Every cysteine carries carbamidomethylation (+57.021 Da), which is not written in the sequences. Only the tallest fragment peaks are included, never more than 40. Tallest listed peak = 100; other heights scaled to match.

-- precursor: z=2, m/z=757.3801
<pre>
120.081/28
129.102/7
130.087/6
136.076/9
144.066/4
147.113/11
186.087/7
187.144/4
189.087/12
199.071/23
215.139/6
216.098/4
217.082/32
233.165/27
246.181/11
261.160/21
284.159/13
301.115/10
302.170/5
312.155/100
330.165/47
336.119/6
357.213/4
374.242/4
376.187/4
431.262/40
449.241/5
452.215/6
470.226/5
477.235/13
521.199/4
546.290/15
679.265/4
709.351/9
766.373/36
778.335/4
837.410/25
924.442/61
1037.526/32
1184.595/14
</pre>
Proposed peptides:
#1 DTLFLSAGYDGQVK, probability 0.99
Mods: none | Precursor error: -0.2 ppm | Cleavages seen: 12 of 13 | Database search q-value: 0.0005 | Residues the ladder does not order: D1-T2
Interpreted peaks:
147.11  y1
246.18  y2
374.24  y3
431.26  y4
546.29  y5
709.35  y6
766.37  y7
837.41  y8
924.44  y9
1037.53  y10
1184.60  y11
217.08  b2
330.17  b3
477.24  b4
129.10  y1-H2O
130.09  y1-NH3
357.21  y3-NH3
199.07  b2-H2O
312.16  b3-H2O
189.09  a2
302.17  a3
449.24  a4
186.09  GQ internal
187.14  TL-CO internal
215.14  TL internal
216.10  SAG internal
233.17  LF-CO internal
261.16  LF internal
301.12  DGQ internal
336.12  GYD internal
120.08  immonium F
136.08  immonium Y

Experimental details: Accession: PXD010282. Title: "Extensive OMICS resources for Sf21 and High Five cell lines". Organisms in this study: Spodoptera frugiperda and Trichoplusia ni. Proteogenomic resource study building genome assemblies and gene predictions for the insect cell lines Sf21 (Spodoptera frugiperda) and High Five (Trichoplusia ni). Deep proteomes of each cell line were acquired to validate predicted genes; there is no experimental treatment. Sample conditions: strain: Sf21; material: cells; extract: tryptic peptides, high pH reversed-phase prefractionated; method: MaxQuant Andromeda peak list, HCD FTMS. Digestion was done with trypsin. Where isotope peaks gave a fragment's charge, it was converted to its singly charged m/z.